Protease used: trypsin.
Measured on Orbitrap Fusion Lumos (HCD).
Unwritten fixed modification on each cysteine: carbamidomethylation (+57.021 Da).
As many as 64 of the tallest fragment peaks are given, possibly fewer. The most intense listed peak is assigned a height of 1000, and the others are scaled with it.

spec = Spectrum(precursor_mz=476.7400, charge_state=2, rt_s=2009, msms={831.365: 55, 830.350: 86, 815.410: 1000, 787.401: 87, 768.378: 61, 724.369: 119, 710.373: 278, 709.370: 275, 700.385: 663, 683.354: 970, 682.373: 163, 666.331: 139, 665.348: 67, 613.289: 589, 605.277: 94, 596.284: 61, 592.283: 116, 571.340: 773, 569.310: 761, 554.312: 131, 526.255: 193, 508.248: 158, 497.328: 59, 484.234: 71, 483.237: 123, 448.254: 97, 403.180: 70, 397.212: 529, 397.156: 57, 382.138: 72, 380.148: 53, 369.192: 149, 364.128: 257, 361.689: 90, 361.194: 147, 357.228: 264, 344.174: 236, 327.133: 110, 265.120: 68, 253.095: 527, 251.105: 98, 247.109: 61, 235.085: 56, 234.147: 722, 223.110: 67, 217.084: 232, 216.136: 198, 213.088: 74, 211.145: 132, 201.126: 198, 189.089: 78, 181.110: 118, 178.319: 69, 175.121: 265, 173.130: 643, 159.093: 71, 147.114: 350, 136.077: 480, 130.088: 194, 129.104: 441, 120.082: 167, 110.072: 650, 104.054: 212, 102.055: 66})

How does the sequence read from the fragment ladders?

In neutral form, the 2+ precursor at m/z 476.7400 has a mass of 951.465 Da.

The y ions, taken from the C-terminus, build up from water plus a proton (19.018):
y1 175.121: +156.103 = R
y 571.340: +396.219 = residues not identified by this step
y 700.385: +129.045 = E
y 815.410: +115.025 = D
Difference between MH+ and the last y ion: 137.06 = H

Stepping through the b ions from the N-terminus, beginning from a proton (1.007):
b2 253.095: +252.088 = maybe D + H; order not shown
b3 382.138: +129.043 = E
b5 592.283: +210.145 = maybe L/I + P; order not shown
What is left from the last b ion to MH+ less water: 342.18 = maybe R + W; order not shown

The complement of y 175.121 lies 186.08 from b 592.283: W

From these steps alone: HDE<210.145>WR.

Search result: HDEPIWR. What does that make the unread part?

210.145 Da is PI, whose residues add up to 210.137.
The whole peptide comes to 951.456 Da, against 951.465 measured.

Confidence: very high, 99%
Annotated peaks: 102.055 [Imm-E] | 110.072 [Imm-H] | 159.093 [Imm-W] | 175.121 [y1] | 235.085 [b2-H2O] | 253.095 [b2] | 344.174 [y2-NH3] | 364.128 [b3-H2O] | 382.138 [b3] | 554.312 [y4-NH3] | 571.340 [y4] | 592.283 [b5] | 682.373 [y5-H2O] | 683.354 [y5-NH3] | 700.385 [y5] | 815.410 [y6]